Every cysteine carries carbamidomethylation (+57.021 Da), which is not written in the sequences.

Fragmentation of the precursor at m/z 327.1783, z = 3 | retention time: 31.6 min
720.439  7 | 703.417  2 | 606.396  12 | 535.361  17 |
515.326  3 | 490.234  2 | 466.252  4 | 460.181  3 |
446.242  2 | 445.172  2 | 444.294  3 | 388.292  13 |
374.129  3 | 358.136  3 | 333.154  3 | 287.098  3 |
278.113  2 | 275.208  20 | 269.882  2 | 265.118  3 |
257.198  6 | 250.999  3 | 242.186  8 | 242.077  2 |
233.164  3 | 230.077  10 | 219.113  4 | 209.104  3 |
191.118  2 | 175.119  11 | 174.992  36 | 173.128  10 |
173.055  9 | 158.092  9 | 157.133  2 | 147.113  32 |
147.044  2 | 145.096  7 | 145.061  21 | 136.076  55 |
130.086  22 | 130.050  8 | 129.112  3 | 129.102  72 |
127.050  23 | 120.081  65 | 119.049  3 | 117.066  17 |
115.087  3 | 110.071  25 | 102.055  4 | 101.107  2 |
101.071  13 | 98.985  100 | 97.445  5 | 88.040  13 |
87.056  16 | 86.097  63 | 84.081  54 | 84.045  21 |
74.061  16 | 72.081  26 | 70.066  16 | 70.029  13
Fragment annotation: [(147.113, "y1"), (74.061, "y1++"), (275.208, "y2"), (388.292, "y3"), (535.361, "y4"), (606.396, "y5"), (720.439, "y6"), (145.061, "b2"), (374.129, "b4"), (445.172, "b5"), (129.102, "y1-H2O"), (130.086, "y1-NH3"), (257.198, "y2-H2O"), (703.417, "y6-NH3"), (127.050, "b2-H2O"), (242.077, "b3-H2O"), (117.066, "a2"), (287.098, "internal GDN"), (333.154, "internal NAF"), (358.136, "internal GDNA"), (446.242, "internal NAFI"), (84.081, "imm(K-NH3)"), (86.097, "imm(L/I)"), (87.056, "imm(N)"), (88.040, "imm(D)"), (101.107, "imm(K)"), (120.081, "imm(F)")]
Candidate: SGDNAFIKK (99%)
PTMs: none | Precursor error: -0.4 ppm | Intensity explained: 54% | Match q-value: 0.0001 | Order not shown by the fragments: S1-G2

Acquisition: Digestion: trypsin. Analysis was carried out on Q Exactive Plus.